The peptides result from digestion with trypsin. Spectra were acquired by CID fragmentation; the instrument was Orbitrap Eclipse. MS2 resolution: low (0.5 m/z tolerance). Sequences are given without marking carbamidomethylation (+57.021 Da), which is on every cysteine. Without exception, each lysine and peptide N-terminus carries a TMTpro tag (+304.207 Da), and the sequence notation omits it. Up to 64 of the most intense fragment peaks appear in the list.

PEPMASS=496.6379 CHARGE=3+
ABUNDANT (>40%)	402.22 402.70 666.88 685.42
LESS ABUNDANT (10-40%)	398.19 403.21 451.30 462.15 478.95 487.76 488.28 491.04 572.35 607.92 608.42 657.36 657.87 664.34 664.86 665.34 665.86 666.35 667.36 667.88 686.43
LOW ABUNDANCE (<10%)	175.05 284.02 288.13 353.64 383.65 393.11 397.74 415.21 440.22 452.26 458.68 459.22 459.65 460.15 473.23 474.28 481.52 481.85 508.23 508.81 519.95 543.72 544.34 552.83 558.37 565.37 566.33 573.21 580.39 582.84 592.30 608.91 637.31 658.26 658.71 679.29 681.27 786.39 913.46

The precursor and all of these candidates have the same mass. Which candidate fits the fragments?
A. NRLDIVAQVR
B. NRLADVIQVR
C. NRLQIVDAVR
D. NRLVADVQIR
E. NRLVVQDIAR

A, that is, NRLDIVAQVR.

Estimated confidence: firm
Annotation: y(1) 175.05, y(3) 402.22, y(4) 473.23, y(5) 572.35, y(6) 685.42, y(8) 913.46, b(4)^2 402.70, b(8)^2 607.92, b(9)^2 657.36, b(2)-NH3 558.37, b(4)-NH3 786.39, prec-H2O^3 491.04